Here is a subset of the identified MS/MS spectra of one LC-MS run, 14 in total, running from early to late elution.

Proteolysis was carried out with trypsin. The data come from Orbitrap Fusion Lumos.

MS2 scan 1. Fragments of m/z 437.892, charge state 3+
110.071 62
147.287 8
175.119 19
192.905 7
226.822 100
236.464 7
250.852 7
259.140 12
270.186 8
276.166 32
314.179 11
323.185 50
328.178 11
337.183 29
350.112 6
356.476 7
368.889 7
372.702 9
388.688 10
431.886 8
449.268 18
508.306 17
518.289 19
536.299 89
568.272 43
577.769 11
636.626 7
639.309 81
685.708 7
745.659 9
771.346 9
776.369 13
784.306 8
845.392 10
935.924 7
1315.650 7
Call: (+304.21)-SGSHAYETR - 99%
Explained intensity: 63% | Cleavages seen: 6 of 8 | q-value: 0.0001 | Observed mass: 1310.654 Da | Stretches of unproven order: S1-G2, Y6-E7
Peak labels: {"b3": 536.30, "y5": 639.31, "H immonium": 110.07, "y4": 568.27, "y2": 276.17, "b4++": 337.18, "b3-H2O": 518.29, "y1": 175.12, "b2": 449.27, "a3": 508.31, "y6": 776.37, "y2-NH3": 259.14, "b4-H2O++": 328.18, "y6++": 388.69, "y7-H2O": 845.39, "b5++": 372.70, "p-H2O+++": 431.89}

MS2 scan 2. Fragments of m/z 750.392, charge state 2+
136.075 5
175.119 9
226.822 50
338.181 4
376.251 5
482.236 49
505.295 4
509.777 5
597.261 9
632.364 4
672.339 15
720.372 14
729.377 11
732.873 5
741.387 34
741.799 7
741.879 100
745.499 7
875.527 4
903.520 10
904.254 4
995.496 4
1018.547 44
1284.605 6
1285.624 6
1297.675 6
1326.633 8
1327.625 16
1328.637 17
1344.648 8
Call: (+304.21)-AERLEDGSYR - 99%
Explained intensity: 61% | Cleavages seen: 6 of 9 | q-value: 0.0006 | Observed mass: 1498.769 Da | Stretches of unproven order: R3-E5, G7-S8
Peak labels: {"p-NH3++": 741.88, "y4": 482.24, "b6": 1018.55, "p-H2O++": 741.39, "b5": 903.52, "y1": 175.12, "y5": 597.26, "b6++": 509.78, "b1": 376.25, "Y immonium": 136.08, "b2": 505.30, "y8": 995.50, "a5": 875.53, "y2": 338.18}

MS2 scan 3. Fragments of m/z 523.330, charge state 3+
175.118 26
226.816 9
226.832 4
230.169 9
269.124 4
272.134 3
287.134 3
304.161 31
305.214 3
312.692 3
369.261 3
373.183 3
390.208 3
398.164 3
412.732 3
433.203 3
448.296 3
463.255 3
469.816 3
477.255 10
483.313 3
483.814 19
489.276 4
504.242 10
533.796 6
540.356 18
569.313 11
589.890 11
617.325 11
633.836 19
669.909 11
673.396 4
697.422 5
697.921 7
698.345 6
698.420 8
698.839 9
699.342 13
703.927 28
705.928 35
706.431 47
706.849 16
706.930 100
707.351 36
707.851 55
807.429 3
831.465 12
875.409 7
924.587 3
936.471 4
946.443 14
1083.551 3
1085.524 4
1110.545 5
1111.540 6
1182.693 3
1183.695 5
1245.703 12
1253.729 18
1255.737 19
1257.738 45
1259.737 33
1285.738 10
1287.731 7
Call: (+304.21)-K(+304.21)ASAIVTNR - 90%
Explained intensity: 13% | Cleavages seen: 6 of 8 | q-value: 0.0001 | Observed mass: 1566.968 Da | Stretches of unproven order: A2-S3, T7-N8
Peak labels: {"y1": 175.12, "b4++": 483.81, "b5++": 540.36, "y8": 831.47, "b6++": 589.89, "y6": 673.40, "y4": 489.28, "y3": 390.21, "b1++": 369.26, "y2-NH3": 272.13, "y3-NH3": 373.18, "intact tag": 305.21, "b3++": 448.30}
Likely interfering peptide: (+304.21)-YRAEELAEER, 3+, precursor 523.94. Ions: y2 304.16, y3 433.20, y4 504.24, y5 617.33, y7 875.41, y8 946.44

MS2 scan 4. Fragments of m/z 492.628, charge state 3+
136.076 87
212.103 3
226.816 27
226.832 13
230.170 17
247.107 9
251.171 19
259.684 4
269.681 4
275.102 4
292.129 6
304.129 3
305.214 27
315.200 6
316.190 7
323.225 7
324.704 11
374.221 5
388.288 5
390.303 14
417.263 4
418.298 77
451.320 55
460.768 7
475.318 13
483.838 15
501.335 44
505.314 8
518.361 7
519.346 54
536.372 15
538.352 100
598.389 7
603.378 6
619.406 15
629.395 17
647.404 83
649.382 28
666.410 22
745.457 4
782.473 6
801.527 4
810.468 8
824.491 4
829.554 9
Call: (+304.21)-LTQYQSK(+304.21) - 95%
Explained intensity: 74% | Cleavages seen: 6 of 6 | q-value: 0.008 | Observed mass: 1474.862 Da | Stretches of unproven order: none
Peak labels: {"y2": 538.35, "Y immonium": 136.08, "b3": 647.40, "b1": 418.30, "y1": 451.32, "b2": 519.35, "b2-H2O": 501.34, "y3-NH3": 649.38, "intact tag": 305.21, "y3": 666.41, "b3-H2O": 629.40, "a3": 619.41, "a1": 390.30, "y3-H2O++": 324.70, "b4": 810.47, "internal QY": 292.13, "a4": 782.47, "y2++": 269.68}

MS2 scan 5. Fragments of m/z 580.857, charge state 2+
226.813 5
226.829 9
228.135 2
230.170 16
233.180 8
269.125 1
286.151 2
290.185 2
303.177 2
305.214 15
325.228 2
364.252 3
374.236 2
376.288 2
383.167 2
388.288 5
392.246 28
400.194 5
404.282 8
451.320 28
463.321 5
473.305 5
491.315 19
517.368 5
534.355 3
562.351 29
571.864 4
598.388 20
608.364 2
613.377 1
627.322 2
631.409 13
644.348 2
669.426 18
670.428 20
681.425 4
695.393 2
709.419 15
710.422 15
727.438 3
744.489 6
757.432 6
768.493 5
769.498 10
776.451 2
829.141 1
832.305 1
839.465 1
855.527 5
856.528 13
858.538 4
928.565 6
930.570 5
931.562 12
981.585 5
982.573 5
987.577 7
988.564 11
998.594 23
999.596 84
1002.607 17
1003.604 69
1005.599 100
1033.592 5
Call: (+304.21)-VLNLNQR - 90%
Explained intensity: 10% | Cleavages seen: 5 of 6 | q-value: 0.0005 | Observed mass: 1159.699 Da | Stretches of unproven order: Q6-R7
Peak labels: {"intact tag": 305.21, "b3": 631.41, "b1": 404.28, "y6": 757.43, "b4": 744.49, "y3-NH3": 400.19, "b2": 517.37, "b5": 858.54, "y5-NH3": 627.32, "y2-NH3": 286.15, "y2": 303.18, "a1": 376.29, "y5": 644.35}

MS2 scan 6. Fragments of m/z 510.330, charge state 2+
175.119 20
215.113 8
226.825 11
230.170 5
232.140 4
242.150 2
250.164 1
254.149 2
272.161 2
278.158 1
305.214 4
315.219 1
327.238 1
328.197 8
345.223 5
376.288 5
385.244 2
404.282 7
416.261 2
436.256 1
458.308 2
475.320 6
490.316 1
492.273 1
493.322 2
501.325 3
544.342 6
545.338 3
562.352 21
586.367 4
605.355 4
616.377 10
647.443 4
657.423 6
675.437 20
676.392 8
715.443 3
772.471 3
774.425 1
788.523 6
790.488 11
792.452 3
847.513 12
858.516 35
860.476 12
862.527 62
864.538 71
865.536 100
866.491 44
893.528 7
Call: (+304.21)-VASIIGR - 99%
Explained intensity: 27% | Cleavages seen: 6 of 6 | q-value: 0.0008 | Observed mass: 1018.645 Da | Stretches of unproven order: none
Peak labels: {"b3": 562.35, "b4": 675.44, "y1": 175.12, "y6": 616.38, "y3-NH3": 328.20, "y2-NH3": 215.11, "b1": 404.28, "b3-H2O": 544.34, "b4-H2O": 657.42, "b5": 788.52, "b2": 475.32, "y3": 345.22, "a1": 376.29, "intact tag": 305.21, "y2": 232.14, "a4": 647.44, "y5": 545.34, "p-H2O++": 501.33, "internal ASI-H2O": 254.15, "y4": 458.31, "internal ASI": 272.16, "internal ASII": 385.24}

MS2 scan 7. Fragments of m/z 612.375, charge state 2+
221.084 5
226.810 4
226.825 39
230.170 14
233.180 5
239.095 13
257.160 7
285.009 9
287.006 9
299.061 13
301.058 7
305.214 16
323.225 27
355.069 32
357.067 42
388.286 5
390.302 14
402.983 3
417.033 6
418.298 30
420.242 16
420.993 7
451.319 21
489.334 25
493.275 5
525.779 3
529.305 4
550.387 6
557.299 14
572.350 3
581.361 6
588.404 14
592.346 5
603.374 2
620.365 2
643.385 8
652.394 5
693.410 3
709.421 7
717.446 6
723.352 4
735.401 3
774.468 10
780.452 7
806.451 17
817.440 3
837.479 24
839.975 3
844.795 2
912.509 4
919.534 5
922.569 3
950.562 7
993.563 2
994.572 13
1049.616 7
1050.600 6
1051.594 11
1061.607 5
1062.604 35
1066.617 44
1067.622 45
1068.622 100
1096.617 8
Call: (+304.21)-LYAGAGIVR - 99%
Explained intensity: 20% | Cleavages seen: 8 of 8 | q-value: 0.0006 | Observed mass: 1222.735 Da | Stretches of unproven order: none
Peak labels: {"b1": 418.30, "b6": 837.48, "y8": 806.45, "intact tag": 305.21, "a1": 390.30, "y7": 643.39, "y2-NH3": 257.16, "b7": 950.56, "b4": 709.42, "b5": 780.45, "b8": 1049.62, "b2": 581.36, "b3": 652.39, "y6": 572.35, "a7": 922.57, "p-H2O++": 603.37}

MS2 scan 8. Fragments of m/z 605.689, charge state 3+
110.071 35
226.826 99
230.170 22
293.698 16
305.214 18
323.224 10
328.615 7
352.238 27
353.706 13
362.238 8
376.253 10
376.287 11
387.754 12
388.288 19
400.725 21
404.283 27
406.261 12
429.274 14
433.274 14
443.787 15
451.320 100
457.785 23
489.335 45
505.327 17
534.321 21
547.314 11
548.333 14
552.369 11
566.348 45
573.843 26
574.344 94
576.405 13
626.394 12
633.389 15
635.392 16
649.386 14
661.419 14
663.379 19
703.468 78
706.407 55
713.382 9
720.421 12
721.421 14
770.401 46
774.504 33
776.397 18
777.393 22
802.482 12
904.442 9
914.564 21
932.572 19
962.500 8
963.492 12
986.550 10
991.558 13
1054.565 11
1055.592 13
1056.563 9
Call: (+304.21)-VTVVATGIGM(+15.99)DK(+304.21) - 99%
Explained intensity: 39% | Cleavages seen: 9 of 11 | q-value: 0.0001 | Observed mass: 1814.045 Da | Stretches of unproven order: T6-G7
Peak labels: {"y1": 451.32, "b4": 703.47, "y4-CH4SO": 706.41, "y4": 770.40, "y2": 566.35, "b5": 774.50, "b1": 404.28, "b7-H2O": 914.56, "b7": 932.57, "intact tag": 305.21, "b2": 505.33, "y2-H2O": 548.33, "y3-CH4SO": 649.39, "a3": 576.41, "a1": 376.29, "y3": 713.38}

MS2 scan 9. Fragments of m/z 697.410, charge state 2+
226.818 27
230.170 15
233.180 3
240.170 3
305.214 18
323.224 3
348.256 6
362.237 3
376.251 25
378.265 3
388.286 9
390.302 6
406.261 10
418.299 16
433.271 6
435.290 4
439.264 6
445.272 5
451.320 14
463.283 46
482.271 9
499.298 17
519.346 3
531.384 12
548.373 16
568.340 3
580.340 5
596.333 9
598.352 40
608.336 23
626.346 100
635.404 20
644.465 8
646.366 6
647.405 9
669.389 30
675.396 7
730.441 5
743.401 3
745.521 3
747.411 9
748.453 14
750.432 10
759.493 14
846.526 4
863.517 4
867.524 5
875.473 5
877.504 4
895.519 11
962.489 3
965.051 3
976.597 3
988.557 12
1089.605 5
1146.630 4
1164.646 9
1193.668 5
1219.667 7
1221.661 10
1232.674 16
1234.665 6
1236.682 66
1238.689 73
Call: (+304.21)-TLQTFPGIGR - 90%
Explained intensity: 16% | Cleavages seen: 5 of 9 | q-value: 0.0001 | Observed mass: 1392.805 Da | Stretches of unproven order: P6-R10
Peak labels: {"intact tag": 305.21, "y5": 499.30, "b4": 748.45, "y9": 988.56, "b5": 895.52, "b1": 406.26, "y5-NH3": 482.27, "b3": 647.41, "y7": 747.41, "y6": 646.37, "y8": 875.47, "b4-H2O": 730.44, "a5": 867.52, "b5-H2O": 877.50, "b2": 519.35, "a1": 378.27}

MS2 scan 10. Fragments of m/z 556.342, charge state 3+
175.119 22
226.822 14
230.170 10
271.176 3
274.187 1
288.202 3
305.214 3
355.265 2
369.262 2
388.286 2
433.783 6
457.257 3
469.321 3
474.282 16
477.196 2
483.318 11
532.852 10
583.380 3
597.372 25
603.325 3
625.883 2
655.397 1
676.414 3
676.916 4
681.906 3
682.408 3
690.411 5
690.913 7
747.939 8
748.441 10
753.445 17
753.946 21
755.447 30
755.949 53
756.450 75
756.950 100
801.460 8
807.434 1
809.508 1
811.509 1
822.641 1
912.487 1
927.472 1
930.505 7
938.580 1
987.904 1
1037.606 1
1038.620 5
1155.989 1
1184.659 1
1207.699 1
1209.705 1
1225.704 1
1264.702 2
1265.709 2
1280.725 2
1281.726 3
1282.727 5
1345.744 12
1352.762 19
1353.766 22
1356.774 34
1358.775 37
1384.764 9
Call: (+304.21)-K(+304.21)EVVEWLR - 99%
Explained intensity: 20% | Cleavages seen: 7 of 7 | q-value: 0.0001 | Observed mass: 1666.004 Da | Stretches of unproven order: none
Peak labels: {"b5++": 597.37, "y1": 175.12, "y3": 474.28, "b3++": 483.32, "b4++": 532.85, "y6": 801.46, "b6++ 13C": 690.91, "y7": 930.51, "b2++": 433.78, "b6++": 690.41, "intact tag": 305.21, "y4": 603.33, "y2": 288.20, "y2-NH3": 271.18, "y3-NH3": 457.26, "b1++": 369.26, "y7-H2O": 912.49}

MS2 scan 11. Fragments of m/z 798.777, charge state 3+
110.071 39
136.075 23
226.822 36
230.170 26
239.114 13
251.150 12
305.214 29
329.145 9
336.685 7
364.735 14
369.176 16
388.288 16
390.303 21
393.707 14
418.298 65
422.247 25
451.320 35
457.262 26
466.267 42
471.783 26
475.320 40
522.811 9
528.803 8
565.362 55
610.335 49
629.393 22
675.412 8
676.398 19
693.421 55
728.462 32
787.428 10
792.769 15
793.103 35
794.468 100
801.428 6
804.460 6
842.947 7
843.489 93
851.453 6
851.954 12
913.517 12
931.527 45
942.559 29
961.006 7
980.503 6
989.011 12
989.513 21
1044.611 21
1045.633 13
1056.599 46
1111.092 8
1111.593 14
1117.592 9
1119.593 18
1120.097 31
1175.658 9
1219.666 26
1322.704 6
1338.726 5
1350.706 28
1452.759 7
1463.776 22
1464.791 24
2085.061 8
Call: (+304.21)-LGPGVDVNYMLHTQNK(+304.21) - 99%
Explained intensity: 76% | Cleavages seen: 14 of 15 | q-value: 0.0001 | Observed mass: 2393.309 Da | Stretches of unproven order: P3-G4
Peak labels: {"y4": 794.47, "b6": 843.49, "b1": 418.30, "y2": 565.36, "y3": 693.42, "b8": 1056.60, "y5": 931.53, "y5++": 466.27, "b2": 475.32, "H immonium": 110.07, "y1": 451.32, "p-NH3+++": 793.10, "b5": 728.46, "intact tag": 305.21, "b7": 942.56, "b10": 1350.71, "b9": 1219.67, "y5-H2O++": 457.26, "b11 13C": 1464.79, "Y immonium": 136.08, "b4": 629.39, "b11": 1463.78, "y15++ 13C": 989.51, "a1": 390.30, "y6": 1044.61, "y3-NH3": 676.40, "internal PGVD": 369.18, "p-H2O+++": 792.77, "internal HT": 239.11, "y5-H2O": 913.52, "b13++ 13C": 851.95, "y15++": 989.01, "internal LH": 251.15, "y6++": 522.81, "internal DVN": 329.15, "y7": 1175.66, "y3-H2O": 675.41, "y9": 1452.76, "y15-NH3++": 980.50, "a10": 1322.70, "b13++": 851.45, "y8": 1338.73}

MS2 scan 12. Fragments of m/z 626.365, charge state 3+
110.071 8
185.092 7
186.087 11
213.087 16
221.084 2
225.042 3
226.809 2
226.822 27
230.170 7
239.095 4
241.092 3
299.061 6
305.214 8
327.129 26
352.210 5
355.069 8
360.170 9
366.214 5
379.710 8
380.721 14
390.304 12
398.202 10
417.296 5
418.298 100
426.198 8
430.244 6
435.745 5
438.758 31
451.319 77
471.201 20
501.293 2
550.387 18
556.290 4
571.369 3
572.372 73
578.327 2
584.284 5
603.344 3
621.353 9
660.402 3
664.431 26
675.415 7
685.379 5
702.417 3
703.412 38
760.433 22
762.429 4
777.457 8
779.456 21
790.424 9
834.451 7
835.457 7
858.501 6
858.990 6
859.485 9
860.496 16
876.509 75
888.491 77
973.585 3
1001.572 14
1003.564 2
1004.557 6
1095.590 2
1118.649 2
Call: (+304.21)-LPGMGQIPDNVK(+304.21) - 99%
Explained intensity: 77% | Cleavages seen: 10 of 11 | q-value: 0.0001 | Observed mass: 1876.073 Da | Stretches of unproven order: P2-G3
Peak labels: {"b1": 418.30, "y1": 451.32, "b6": 888.49, "y5": 876.51, "b3": 572.37, "b4": 703.41, "y5++": 438.76, "internal PDN": 327.13, "y3": 664.43, "b5": 760.43, "y4": 779.46, "internal PGMGQ": 471.20, "y2": 550.39, "a6": 860.50, "internal PD": 213.09, "b7": 1001.57, "a1": 390.30, "internal GQ": 186.09, "y5-NH3": 859.49, "internal PDNV": 426.20, "intact tag": 305.21, "a4": 675.42, "internal PD-CO": 185.09, "y5-NH3++": 430.24, "y5-H2O": 858.50, "internal PGMGQI": 584.28, "y4-NH3": 762.43, "a7": 973.59}

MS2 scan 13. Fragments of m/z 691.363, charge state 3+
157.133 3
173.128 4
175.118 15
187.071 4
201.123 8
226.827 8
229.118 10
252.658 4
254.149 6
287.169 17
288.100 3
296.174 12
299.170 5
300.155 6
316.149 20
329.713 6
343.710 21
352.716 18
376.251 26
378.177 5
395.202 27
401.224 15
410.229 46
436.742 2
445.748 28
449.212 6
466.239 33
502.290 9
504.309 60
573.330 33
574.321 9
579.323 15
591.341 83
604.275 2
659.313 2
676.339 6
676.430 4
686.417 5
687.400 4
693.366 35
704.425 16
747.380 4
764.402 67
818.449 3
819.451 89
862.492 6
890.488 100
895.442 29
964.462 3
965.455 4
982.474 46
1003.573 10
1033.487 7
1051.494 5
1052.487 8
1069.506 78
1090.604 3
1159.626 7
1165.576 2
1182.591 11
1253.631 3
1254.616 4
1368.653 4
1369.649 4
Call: (+304.21)-AQSLDALSSMANIAGYR - 99%
Explained intensity: 80% | Cleavages seen: 15 of 16 | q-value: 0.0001 | Observed mass: 2071.067 Da | Stretches of unproven order: G15-Y16
Peak labels: {"b6": 890.49, "b5": 819.45, "b3": 591.34, "y10": 1069.51, "y7": 764.40, "b2": 504.31, "y9": 982.47, "y6": 693.37, "y4": 466.24, "b3-H2O": 573.33, "y8": 895.44, "y3": 395.20, "b1": 376.25, "internal SLD": 316.15, "b4": 704.43, "y1": 175.12, "y5": 579.32, "y11": 1182.59, "b7": 1003.57, "internal LD": 229.12, "y10-NH3": 1052.49, "internal SL": 201.12, "b9-H2O": 1159.63, "y4-NH3": 449.21, "y6-NH3": 676.34, "internal LDA": 300.16, "a6": 862.49, "y3-NH3": 378.18, "b4-H2O": 686.42, "y10-H2O": 1051.49, "internal ANI": 299.17, "b4-NH3": 687.40, "y13 13C": 1369.65, "internal SL-CO": 173.13, "y13": 1368.65, "y7-NH3": 747.38, "y9-NH3": 965.46, "a4": 676.43, "internal DA": 187.07, "y9-H2O": 964.46, "b8": 1090.60, "y12": 1253.63}

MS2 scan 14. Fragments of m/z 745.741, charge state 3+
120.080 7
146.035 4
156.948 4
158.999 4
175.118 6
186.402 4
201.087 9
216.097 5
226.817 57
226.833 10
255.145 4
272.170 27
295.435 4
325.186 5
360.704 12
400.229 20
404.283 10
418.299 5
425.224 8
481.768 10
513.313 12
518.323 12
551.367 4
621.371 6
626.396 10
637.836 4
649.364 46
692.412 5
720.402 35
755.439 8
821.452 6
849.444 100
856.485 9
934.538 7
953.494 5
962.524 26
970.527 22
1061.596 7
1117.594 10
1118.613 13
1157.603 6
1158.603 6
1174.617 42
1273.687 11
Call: (+304.21)-VGGMAEIVGFNTELLQPR - 99%
Explained intensity: 75% | Cleavages seen: 16 of 17 | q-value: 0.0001 | Observed mass: 2234.201 Da | Stretches of unproven order: none
Peak labels: {"b6": 849.44, "b4": 649.36, "y10": 1174.62, "b5": 720.40, "y2": 272.17, "b7": 962.52, "y8": 970.53, "y3": 400.23, "b9": 1118.61, "b3": 518.32, "y4": 513.31, "y11": 1273.69, "y9": 1117.59, "b1": 404.28, "y5": 626.40, "internal AE": 201.09, "y7": 856.49, "y6": 755.44, "F immonium": 120.08, "b8": 1061.60, "a6": 821.45, "a4": 621.37, "y1": 175.12, "internal NT": 216.10, "y8-NH3": 953.49, "y2-NH3": 255.15}